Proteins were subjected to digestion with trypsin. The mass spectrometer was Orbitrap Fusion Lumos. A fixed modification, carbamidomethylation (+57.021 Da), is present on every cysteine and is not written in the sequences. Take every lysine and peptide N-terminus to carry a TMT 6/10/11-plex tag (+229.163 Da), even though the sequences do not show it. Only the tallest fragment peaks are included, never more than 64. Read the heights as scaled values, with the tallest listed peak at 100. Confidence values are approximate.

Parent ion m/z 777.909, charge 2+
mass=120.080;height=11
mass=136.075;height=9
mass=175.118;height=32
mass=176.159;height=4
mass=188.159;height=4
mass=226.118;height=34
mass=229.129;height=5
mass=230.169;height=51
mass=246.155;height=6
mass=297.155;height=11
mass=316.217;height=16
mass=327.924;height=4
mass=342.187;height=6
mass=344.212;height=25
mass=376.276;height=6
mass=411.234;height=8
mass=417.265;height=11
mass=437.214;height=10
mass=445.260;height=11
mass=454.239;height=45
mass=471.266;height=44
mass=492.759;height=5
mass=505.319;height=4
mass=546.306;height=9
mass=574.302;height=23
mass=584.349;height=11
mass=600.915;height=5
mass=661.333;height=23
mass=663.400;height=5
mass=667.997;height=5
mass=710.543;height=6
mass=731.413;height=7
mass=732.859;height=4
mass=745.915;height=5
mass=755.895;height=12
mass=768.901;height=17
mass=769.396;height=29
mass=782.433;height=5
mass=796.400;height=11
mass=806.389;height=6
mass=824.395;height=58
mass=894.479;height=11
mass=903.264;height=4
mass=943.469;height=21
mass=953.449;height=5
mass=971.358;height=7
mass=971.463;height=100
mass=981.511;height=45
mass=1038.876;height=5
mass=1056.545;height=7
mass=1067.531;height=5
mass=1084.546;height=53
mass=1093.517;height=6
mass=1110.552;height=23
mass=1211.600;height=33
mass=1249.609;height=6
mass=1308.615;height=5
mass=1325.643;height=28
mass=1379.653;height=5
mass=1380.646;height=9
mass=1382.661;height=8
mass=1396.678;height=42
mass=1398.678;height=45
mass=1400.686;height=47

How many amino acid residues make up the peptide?
The peptide has 11 residues.

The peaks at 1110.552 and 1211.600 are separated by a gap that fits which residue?
The spacing of 101.048 matches threonine (T), whose residue mass is 101.048.

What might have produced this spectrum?
NTESYFIPQAR, 99%

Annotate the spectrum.
mz,ion
120.080,Imm-F
136.075,Imm-Y
175.118,y1
226.118,internal PQ
229.129,y2-NH3
230.169,cleaved tag
246.155,y2
297.155,internal PQA
316.217,a1
344.212,b1
417.265,a2
445.260,b2
454.239,y4-NH3
471.266,y4
546.306,a3
574.302,b3
584.349,y5
661.333,b4
731.413,y6
768.901,prec-H2O++
769.396,prec-NH3++
796.400,a5
806.389,b5-H2O
824.395,b5
894.479,y7
943.469,a6
953.449,b6-H2O
971.463,b6
981.511,y8
1056.545,a7
1084.546,b7
1093.517,y9-NH3
1110.552,y9
1211.600,y10

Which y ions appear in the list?
y1, y2, y4, y5, y6, y7, y8, y9 and y10.

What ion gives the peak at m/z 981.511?
Ion: y8. m/z: 981.511. Corresponds to the last 8 residues (SYFIPQAR), charge 1+.

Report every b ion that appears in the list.
b1, b2, b3, b4, b5, b6 and b7.

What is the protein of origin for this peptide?
Platelet endothelial cell adhesion molecule (PECAM1, A0ABI7ZV61), residues 90 to 100.